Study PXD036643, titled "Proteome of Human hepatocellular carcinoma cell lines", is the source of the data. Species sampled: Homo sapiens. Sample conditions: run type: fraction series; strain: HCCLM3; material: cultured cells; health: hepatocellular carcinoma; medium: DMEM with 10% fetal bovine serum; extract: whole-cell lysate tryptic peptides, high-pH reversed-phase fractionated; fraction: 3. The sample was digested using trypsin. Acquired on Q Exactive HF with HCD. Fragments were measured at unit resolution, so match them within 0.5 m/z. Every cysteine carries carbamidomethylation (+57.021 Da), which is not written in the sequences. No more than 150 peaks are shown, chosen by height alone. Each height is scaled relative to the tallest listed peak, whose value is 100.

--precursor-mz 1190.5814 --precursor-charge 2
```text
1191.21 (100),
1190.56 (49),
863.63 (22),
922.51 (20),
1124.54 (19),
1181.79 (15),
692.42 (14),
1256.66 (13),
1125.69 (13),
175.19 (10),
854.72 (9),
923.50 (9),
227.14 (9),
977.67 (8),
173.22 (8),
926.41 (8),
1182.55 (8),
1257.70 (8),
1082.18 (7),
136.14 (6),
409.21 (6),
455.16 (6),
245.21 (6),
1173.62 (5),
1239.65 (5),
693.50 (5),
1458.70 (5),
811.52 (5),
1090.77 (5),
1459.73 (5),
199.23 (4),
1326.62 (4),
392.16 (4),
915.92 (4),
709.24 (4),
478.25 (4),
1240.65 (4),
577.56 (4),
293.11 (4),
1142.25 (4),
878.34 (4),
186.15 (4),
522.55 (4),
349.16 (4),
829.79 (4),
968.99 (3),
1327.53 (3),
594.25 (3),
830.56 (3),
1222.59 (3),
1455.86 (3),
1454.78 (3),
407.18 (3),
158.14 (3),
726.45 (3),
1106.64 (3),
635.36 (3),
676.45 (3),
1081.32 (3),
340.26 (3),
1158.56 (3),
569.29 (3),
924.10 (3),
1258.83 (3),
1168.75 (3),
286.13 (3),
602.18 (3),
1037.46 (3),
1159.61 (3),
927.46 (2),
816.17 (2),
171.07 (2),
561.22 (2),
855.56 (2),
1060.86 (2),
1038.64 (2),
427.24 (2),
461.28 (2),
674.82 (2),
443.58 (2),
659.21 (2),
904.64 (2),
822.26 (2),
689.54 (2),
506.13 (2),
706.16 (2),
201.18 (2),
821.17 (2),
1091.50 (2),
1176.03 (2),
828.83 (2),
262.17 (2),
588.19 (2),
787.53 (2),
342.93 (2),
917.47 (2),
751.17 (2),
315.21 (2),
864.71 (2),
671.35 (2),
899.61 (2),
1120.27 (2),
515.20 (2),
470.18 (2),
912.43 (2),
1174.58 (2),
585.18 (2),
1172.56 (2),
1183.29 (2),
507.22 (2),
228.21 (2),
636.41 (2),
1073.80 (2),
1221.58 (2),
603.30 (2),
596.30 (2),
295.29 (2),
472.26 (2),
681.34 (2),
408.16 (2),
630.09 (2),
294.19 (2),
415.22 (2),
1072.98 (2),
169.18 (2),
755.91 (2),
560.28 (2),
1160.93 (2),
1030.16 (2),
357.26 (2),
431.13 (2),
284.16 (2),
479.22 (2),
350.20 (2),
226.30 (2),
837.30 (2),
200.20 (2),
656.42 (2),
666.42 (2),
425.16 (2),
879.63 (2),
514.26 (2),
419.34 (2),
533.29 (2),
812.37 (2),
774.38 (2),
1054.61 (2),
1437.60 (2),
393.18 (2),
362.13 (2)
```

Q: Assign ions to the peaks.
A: 175.19 [y1], 262.17 [y2], 635.36 [y5], 692.42 [y6], 922.51 [y8], 1124.54 [y10], 1239.65 [y11], 1326.62 [y12], 1454.78 [y13], 863.63 [y15^2+], 977.67 [y17^2+], 1090.77 [y19^2+], 201.18 [b2], 427.24 [b4], 811.52 [b7], 926.41 [b8], 1054.61 [b9], 1256.66 [b11], 1458.70 [b13], 158.14 [y1-NH3], 392.16 [y3-NH3], 1221.58 [y11-H2O], 1222.59 [y11-NH3], 1437.60 [y13-NH3], 173.22 [a2], 1181.79 [parent-H2O^2+], 393.18 [y3-NH3 isotope], 693.50 [y6 isotope], 812.37 [b7 isotope], 923.50 [y8 isotope], 927.46 [b8 isotope], 1125.69 [y10 isotope], 1240.65 [y11 isotope], 1257.70 [b11 isotope], 1327.53 [y12 isotope], 1455.86 [y13 isotope], 1459.73 [b13 isotope]

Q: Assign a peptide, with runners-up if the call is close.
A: SLPELDRDKSDSDTEGLLFSR
P(correct): 0.99

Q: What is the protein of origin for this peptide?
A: Band 4.1-like protein 1 (EPB41L1, Q9H4G0), residues 639 to 659.